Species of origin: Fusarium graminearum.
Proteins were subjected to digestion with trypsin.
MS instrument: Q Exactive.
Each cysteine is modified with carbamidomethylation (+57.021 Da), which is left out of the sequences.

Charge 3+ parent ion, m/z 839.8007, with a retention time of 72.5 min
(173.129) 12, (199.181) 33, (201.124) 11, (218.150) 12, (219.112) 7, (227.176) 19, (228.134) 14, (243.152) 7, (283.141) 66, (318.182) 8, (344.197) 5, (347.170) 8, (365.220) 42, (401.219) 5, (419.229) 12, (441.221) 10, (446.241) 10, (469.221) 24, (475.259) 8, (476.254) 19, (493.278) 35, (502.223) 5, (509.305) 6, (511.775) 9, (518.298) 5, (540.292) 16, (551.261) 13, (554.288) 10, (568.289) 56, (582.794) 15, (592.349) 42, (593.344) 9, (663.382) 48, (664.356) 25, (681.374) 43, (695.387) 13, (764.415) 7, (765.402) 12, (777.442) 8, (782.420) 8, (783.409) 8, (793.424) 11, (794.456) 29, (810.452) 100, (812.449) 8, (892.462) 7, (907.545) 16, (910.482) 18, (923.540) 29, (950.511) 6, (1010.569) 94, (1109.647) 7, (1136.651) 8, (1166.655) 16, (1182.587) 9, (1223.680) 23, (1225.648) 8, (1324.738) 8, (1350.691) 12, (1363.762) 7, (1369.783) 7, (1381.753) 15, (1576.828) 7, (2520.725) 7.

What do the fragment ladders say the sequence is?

Precursor m/z 839.8007 at 3+ works out to 2516.380 Da neutral mass.

The y ladder begins at 19.018 (water plus a proton) and is read from the C-terminus:
y2 218.150: +199.132 = perhaps A + K (order unknown)
y3 365.220: +147.070 = F
y4 493.278: +128.058 = Q
y5 592.349: +99.071 = V
y6 663.382: +71.033 = A
y7 810.452: +147.070 = F
y8 923.540: +113.088 = L/I
y9 1010.569: +87.029 = S
y10 1109.647: +99.078 = V
y11 1166.655: +57.008 = G
y12 1223.680: +57.025 = G
y13 1324.738: +101.058 = T
y14 1381.753: +57.015 = G
What is left from the last y ion to MH+: 1135.63 = an unassigned stretch

Here is the b series, read from the N-terminus and starting from a proton (1.007):
b2 227.176: +226.169 = a gap consistent with L/I + L/I
b(n) 509.305: +282.129 = an unassigned stretch
b(n) 695.387: +186.082 = W
b(n) 794.456: +99.069 = V
b(n) 907.545: +113.089 = L/I
b(n) 1136.651: +229.106 = perhaps Q + T (order unknown)

What the steps support is <gap 226.169><gap 282.129>WVL<gap 229.106>GTGGVSLFAVQF<gap 199.132>; they leave the rest open. I and L are not distinguished.

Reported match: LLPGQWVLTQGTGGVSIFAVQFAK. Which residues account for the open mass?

LL weighs 226.168, for the gap of 226.169.
PGQ weighs 282.133, for the gap of 282.129.
TQ weighs 229.106, for the gap of 229.106.
AK weighs 199.132, for the gap of 199.132.
The peptide's calculated mass is 2516.379 Da.

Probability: 99%
Matched peaks:
m/z 199.181: a2
m/z 201.124: y2-NH3
m/z 218.150: y2
m/z 219.112: int(FA)
m/z 227.176: b2
m/z 228.134: int(VQ)
m/z 283.141: int(PGQ)
m/z 318.182: int(FAV)
m/z 347.170: int(QFA)
m/z 365.220: y3
m/z 419.229: int(SIFA)
m/z 446.241: int(FAVQ)
m/z 469.221: int(PGQW)
m/z 476.254: y4-NH3
m/z 493.278: y4
m/z 509.305: b5
m/z 568.289: int(PGQWV)
m/z 592.349: y5
m/z 663.382: y6
m/z 681.374: int(PGQWVL)
m/z 695.387: b6
m/z 764.415: y22+++
m/z 777.442: b7-NH3
m/z 793.424: y7-NH3
m/z 794.456: b7
m/z 810.452: y7
m/z 907.545: b8
m/z 923.540: y8
m/z 1010.569: y9
m/z 1109.647: y10
m/z 1136.651: b10
m/z 1166.655: y11
m/z 1223.680: y12
m/z 1324.738: y13
m/z 1363.762: y14-H2O
m/z 1381.753: y14
m/z 1576.828: b16-H2O